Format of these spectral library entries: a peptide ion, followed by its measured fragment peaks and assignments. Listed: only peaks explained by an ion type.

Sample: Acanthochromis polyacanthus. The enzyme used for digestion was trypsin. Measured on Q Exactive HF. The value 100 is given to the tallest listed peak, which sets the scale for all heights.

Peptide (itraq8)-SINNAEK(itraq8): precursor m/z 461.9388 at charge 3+
102.055 18 immonium E
305.210 35 tag ion
392.242 50 b(1)
451.316 100 y(1)
505.325 19 b(2)
562.349 23 y(2)-18
580.360 25 y(2)
619.372 32 b(3)
733.413 20 b(4)
Estimated confidence: secure, 99%

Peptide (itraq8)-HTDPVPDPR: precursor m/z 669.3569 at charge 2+
110.072 5 immonium H
175.119 20 y(1)
254.161 3 y(2)-18
255.145 6 y(2)-17
272.171 100 y(2)
305.210 7 tag ion
414.275 3 a(1)
442.269 8 b(1)
658.344 16 b(3)
680.373 5 y(6)
1066.546 9 b(7)
Estimated confidence: secure, 99%

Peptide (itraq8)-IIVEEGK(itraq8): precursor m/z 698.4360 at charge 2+
305.211 36 tag ion
390.299 19 a(1)
418.295 100 b(1)
451.313 15 y(1)
503.387 5 a(2)
508.338 21 y(2)
531.378 34 b(2)
630.447 15 b(3)
637.378 14 y(3)
759.486 5 b(4)
766.417 14 y(4)
865.495 18 y(5)
888.524 11 b(5)
978.574 30 y(6)
Estimated confidence: probable, 95%

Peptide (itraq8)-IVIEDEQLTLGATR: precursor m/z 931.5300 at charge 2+
175.119 34 y(1)
305.210 34 tag ion
390.299 16 a(1)
404.225 6 y(4)
418.294 100 b(1)
517.367 34 b(2)
618.363 7 y(6)
630.447 11 b(3)
859.499 8 y(8)
874.511 6 b(5)
988.544 22 y(9)
1103.572 10 y(10)
1232.615 15 y(11)
1345.697 22 y(12)
1444.767 37 y(13)
Estimated confidence: secure, 99%

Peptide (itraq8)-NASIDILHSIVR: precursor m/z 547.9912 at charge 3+
110.072 100 immonium H
158.092 7 y(1)-17
173.129 7 internal SI-28
175.119 36 y(1)
201.124 14 internal SI
225.098 7 internal HS
229.119 7 internal ID
305.211 17 tag ion
387.271 7 y(3)
419.253 22 b(1)
474.305 44 y(4)
490.292 27 b(2)
559.311 17 b(3)-18
577.324 25 b(3)
611.364 46 y(5)
724.448 21 y(6)
805.435 52 b(5)
837.542 11 y(7)
918.518 13 b(6)
952.562 13 y(8)
Estimated confidence: secure, 99%

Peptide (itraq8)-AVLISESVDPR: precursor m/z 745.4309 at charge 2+
158.093 1 y(1)-17
175.119 16 y(1)
254.160 2 y(2)-18
255.145 6 y(2)-17
272.172 100 y(2)
305.211 3 tag ion
376.247 13 b(1)
447.320 2 a(2)
475.317 9 b(2)
588.400 8 b(3)
701.484 4 b(4)
1114.614 2 y(10)
1218.688 4 b(9)
Estimated confidence: secure, 99%